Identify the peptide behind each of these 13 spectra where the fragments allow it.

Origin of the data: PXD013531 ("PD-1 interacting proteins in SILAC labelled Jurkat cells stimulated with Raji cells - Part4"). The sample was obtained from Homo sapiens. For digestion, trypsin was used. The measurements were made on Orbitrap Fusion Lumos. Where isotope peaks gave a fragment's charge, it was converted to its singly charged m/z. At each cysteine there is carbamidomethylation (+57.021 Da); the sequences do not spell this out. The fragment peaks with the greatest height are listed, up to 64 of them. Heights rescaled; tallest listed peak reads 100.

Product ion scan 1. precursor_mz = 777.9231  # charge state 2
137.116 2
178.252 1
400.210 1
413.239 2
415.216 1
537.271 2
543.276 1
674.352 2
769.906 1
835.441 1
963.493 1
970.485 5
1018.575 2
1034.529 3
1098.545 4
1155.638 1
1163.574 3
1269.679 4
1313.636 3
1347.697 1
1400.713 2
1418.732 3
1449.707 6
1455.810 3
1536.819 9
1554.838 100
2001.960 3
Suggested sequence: K(+8.01)AALEAQNALHNMK(+8.01)
Probability: 0.99
Bonds covered: 10 of 13; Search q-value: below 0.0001; Organism: Homo sapiens
Annotated peaks:
- parent, 1554.838
- b_12, 1269.679
- y_10, 1163.574
- y_13, 1418.732
- y_9, 1034.529
- y_12^2+, 674.352
- b_10, 1018.575
- y_1-18, 137.116
- b_13, 1400.713
- y_4, 537.271
- b_11, 1155.638
- y_7, 835.441
- y_3, 400.210
- y_12, 1347.697
- y_8, 963.493

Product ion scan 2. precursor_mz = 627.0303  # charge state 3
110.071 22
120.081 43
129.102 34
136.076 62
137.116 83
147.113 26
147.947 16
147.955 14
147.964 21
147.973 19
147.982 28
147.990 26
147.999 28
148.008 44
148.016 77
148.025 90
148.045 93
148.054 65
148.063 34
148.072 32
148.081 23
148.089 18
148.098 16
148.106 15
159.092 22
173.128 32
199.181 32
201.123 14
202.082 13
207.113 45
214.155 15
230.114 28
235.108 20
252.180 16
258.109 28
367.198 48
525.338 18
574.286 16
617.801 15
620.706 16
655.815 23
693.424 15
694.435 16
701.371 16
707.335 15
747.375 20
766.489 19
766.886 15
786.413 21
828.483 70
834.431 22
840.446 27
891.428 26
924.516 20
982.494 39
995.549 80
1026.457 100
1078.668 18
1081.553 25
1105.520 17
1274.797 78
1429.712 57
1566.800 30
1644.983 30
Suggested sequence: YAEQLPVAQIIHQK(+8.01)PK(+8.01)
Probability: 0.50
Next best: anything else [0.50]
Annotated peaks:
- y_1-18, 137.116
- y_11, 1274.797
- immonium Y, 136.076
- a_2, 207.113
- b_9-18, 982.494
- y_14, 1644.983
- immonium H, 110.071
- b_2, 235.108
- y_6, 766.489
- y_9, 1078.668
- y_2, 252.180
- y_12^2+, 694.435

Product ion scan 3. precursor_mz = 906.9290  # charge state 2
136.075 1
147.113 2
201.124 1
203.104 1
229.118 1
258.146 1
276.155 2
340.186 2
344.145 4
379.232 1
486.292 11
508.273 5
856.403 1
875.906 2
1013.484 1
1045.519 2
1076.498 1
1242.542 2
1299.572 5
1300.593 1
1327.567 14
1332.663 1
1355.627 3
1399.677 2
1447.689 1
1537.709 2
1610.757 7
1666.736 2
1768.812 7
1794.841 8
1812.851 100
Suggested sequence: none found

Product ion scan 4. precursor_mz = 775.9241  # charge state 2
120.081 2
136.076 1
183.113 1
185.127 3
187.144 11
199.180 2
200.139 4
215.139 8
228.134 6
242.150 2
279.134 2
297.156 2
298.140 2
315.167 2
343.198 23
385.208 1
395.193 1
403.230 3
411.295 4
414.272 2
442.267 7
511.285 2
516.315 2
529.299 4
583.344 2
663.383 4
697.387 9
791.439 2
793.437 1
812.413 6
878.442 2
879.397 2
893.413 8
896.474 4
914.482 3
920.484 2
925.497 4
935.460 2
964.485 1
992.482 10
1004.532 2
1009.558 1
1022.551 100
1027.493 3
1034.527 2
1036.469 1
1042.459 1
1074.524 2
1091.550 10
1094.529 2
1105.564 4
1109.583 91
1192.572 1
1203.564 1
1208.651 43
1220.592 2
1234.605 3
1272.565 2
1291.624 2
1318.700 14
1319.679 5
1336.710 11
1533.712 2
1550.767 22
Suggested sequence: TLQVSPLDNGDLIR(+10.01)
Probability: 0.99
Bonds covered: 10 of 13; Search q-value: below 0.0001; Organism: Homo sapiens
Annotated peaks:
- y_9, 1022.551
- y_10, 1109.583
- y_11, 1208.651
- b_3, 343.198
- y_12-18, 1318.700
- a_2, 187.144
- y_12, 1336.710
- y_6, 697.387
- b_2, 215.139
- b_4, 442.267
- y_7, 812.413
- internal QV, 228.134
- y_12-17, 1319.679
- y_8, 925.497
- internal QV-28, 200.139
- b_5, 529.299
- y_3, 411.295
- y_1, 185.127
- internal QVS, 315.167
- internal QVS-18, 297.156
- b_5-18, 511.285
- y_9-18, 1004.532
- internal LQ, 242.150
- a_4, 414.272
- y_5, 583.344

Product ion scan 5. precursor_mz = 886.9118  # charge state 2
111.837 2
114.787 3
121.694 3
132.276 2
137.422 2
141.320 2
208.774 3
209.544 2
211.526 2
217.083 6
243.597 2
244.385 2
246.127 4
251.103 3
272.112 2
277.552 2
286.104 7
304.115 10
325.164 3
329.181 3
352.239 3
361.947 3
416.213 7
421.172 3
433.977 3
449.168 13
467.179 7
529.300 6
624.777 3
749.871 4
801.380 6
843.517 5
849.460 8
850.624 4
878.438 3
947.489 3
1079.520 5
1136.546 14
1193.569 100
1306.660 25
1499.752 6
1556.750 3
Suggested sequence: SESYIGGNCYILSGSR(+10.01)
Probability: 0.99
Bonds covered: 9 of 15; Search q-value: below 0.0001; Organism: Homo sapiens
Annotated peaks:
- y_11, 1193.569
- y_12, 1306.660
- y_10, 1136.546
- b_4-18, 449.168
- b_3, 304.115
- y_4, 416.213
- b_3-18, 286.104
- b_4, 467.179
- y_5, 529.300
- b_2, 217.083
- y_9, 1079.520
- y_14, 1556.750
- y_3, 329.181
- internal SY, 251.103

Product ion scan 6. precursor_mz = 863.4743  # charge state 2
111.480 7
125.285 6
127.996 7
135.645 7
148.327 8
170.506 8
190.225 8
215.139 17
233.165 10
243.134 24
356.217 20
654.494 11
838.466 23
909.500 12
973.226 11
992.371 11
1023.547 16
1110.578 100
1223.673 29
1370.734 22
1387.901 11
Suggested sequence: ELLFLSNANPSLLER(+10.01)
Probability: 0.99
Bonds covered: 7 of 14; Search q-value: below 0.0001; Organism: Homo sapiens
Annotated peaks:
- y_10, 1110.578
- y_11, 1223.673
- b_2, 243.134
- y_7, 838.466
- y_12, 1370.734
- b_3, 356.217
- a_2, 215.139
- y_9, 1023.547
- y_8, 909.500

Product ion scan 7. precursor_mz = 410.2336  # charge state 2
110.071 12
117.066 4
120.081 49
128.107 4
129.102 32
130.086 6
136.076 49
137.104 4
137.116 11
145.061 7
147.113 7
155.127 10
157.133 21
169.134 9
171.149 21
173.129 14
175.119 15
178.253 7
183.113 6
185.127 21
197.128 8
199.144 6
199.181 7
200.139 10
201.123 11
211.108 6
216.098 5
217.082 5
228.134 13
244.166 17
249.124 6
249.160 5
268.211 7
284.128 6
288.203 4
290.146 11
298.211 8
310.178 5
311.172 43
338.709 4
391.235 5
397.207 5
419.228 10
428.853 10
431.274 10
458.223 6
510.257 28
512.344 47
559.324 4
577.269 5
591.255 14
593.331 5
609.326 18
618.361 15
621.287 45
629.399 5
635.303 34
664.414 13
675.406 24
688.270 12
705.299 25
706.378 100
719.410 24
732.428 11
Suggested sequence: SGYTLIR(+10.01)
Probability: 0.99
Bonds covered: 5 of 6; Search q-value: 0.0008; Organism: Homo sapiens
Annotated peaks:
- immonium Y, 136.076
- y_4, 512.344
- y_5, 675.406
- y_1, 185.127
- y_6, 732.428
- y_2, 298.211
- b_2, 145.061
- a_2, 117.066

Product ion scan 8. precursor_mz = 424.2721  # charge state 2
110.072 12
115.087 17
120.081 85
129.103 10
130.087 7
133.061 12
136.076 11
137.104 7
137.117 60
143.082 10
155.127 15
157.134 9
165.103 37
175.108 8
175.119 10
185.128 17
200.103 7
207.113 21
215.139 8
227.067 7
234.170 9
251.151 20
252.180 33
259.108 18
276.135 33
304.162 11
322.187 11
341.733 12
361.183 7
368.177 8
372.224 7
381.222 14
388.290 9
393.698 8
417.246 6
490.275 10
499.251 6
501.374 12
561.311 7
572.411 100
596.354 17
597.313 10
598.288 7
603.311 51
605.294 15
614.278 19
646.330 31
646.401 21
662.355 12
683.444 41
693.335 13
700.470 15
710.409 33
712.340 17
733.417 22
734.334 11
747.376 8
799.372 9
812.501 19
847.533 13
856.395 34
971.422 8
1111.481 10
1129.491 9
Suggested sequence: FQALK(+8.01)PK(+8.01)
Probability: 0.99
Bonds covered: 6 of 6; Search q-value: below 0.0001; Organism: Homo sapiens
Annotated peaks:
- y_5, 572.411
- immonium F, 120.081
- y_1-18, 137.117
- y_6-17, 683.444
- b_2, 276.135
- y_2, 252.180
- b_2-17, 259.108
- y_6, 700.470
- y_1, 155.127
- parent, 847.533
- y_4, 501.374
- y_3, 388.290
- y_2-18, 234.170

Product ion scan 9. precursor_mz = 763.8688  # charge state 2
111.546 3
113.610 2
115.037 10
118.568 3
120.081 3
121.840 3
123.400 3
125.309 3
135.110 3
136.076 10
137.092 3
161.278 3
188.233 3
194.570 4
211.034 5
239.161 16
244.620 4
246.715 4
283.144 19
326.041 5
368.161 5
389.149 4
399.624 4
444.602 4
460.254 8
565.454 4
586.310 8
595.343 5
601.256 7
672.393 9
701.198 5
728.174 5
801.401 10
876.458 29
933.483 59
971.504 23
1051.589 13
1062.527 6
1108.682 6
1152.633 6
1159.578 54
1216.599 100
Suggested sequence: FYGPEGPYGVFAGR(+10.01)
Probability: 0.90
Bonds covered: 6 of 13; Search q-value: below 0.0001; Organism: Homo sapiens
Annotated peaks:
- y_12, 1216.599
- y_9, 933.483
- y_11, 1159.578
- y_8, 876.458
- a_2, 283.144
- immonium Y, 136.076
- y_4, 460.254
- y_10, 1062.527
- b_3, 368.161
- immonium F, 120.081

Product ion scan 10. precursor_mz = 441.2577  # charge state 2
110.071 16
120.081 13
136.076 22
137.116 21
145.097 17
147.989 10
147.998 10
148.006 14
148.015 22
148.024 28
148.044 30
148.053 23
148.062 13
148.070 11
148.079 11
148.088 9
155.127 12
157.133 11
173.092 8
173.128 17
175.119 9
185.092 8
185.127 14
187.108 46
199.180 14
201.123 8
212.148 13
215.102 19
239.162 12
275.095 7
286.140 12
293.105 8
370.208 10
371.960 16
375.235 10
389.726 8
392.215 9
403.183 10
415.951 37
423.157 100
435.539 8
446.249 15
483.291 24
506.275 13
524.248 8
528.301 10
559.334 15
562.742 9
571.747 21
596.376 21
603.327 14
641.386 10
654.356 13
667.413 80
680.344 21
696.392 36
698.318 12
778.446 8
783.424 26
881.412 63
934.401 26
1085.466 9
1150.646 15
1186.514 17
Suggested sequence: DVALLQGR(+10.01)
Probability: 0.99
Bonds covered: 5 of 7; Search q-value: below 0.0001; Organism: Homo sapiens
Annotated peaks:
- y_6, 667.413
- a_2, 187.108
- y_4, 483.291
- y_5, 596.376
- b_2, 215.102
- y_1, 185.127
- b_3, 286.140
- y_7-17^2+, 375.235
- y_3, 370.208

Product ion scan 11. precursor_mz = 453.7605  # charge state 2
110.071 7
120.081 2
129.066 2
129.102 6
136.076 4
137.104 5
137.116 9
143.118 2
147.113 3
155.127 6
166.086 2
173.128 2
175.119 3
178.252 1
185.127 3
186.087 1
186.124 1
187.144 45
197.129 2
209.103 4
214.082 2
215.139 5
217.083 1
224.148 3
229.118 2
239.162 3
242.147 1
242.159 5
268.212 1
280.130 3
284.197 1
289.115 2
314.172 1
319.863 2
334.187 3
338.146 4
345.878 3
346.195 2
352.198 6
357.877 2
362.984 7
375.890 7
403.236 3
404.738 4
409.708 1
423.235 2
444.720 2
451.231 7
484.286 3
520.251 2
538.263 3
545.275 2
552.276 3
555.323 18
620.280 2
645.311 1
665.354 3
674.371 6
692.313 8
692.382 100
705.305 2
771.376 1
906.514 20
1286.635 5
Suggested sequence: TIHAELSK(+8.01)
Probability: 0.99
Bonds covered: 7 of 7; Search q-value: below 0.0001; Organism: Homo sapiens
Annotated peaks:
- y_6, 692.382
- a_2, 187.144
- parent, 906.514
- y_5, 555.323
- y_1-18, 137.116
- immonium H, 110.071
- internal IHAE, 451.231
- b_3, 352.198
- y_1, 155.127
- y_6-18, 674.371
- y_2, 242.159
- b_2, 215.139
- internal HAE, 338.146
- internal HA, 209.103
- y_7^2+, 403.236
- y_4, 484.286
- b_5, 552.276
- y_2-18, 224.148
- b_3-18, 334.187
- b_2-18, 197.129
- b_4, 423.235
- internal AEL, 314.172

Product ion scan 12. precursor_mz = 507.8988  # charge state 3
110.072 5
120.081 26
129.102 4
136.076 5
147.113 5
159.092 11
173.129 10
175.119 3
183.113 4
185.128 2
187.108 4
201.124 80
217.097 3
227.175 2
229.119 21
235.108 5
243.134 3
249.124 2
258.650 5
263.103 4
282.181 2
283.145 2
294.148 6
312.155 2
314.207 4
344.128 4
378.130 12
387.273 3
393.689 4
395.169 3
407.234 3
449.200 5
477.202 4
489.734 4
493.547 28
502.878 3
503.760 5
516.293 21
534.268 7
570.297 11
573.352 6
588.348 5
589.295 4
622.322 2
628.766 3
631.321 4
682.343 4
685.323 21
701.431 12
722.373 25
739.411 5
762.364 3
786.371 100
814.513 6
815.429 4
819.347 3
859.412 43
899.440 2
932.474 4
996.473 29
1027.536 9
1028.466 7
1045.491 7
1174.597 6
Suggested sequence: FDDVWPMDPHPR(+10.01)
Probability: 0.99
Bonds covered: 9 of 11; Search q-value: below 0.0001; Organism: Homo sapiens
Annotated peaks:
- y_7, 859.412
- immonium F, 120.081
- y_4, 516.293
- b_3, 378.130
- immonium W, 159.092
- y_8-17, 1028.466
- y_8, 1045.491
- y_4^2+, 258.650
- immonium H, 110.072
- a_2, 235.108
- y_5, 631.321
- internal PMD, 344.128
- b_2, 263.103
- b_4, 477.202
- y_6, 762.364
- y_2, 282.181
- y_1, 185.128

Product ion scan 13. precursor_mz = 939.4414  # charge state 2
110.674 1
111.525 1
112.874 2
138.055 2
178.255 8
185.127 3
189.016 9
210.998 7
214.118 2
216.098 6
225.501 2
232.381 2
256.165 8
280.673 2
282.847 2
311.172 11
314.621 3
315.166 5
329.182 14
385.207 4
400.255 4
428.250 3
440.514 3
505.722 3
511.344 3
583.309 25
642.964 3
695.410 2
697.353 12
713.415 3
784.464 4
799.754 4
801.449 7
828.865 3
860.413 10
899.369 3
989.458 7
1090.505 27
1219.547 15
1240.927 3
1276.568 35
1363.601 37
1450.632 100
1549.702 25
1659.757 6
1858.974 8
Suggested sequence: ISQVSSGETEYNPTEAR(+10.01)
Probability: 0.99
Bonds covered: 13 of 16; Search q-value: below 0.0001; Organism: Homo sapiens
Annotated peaks:
- y_13, 1450.632
- y_12, 1363.601
- y_11, 1276.568
- y_9, 1090.505
- y_5, 583.309
- y_14, 1549.702
- y_10, 1219.547
- b_3, 329.182
- y_6, 697.353
- b_3-18, 311.172
- y_7, 860.413
- y_2, 256.165
- y_8, 989.458
- y_15-18, 1659.757
- internal SQ, 216.098
- internal SQV, 315.166
- y_3, 385.207
- a_4, 400.255
- y_1, 185.127
- b_4, 428.250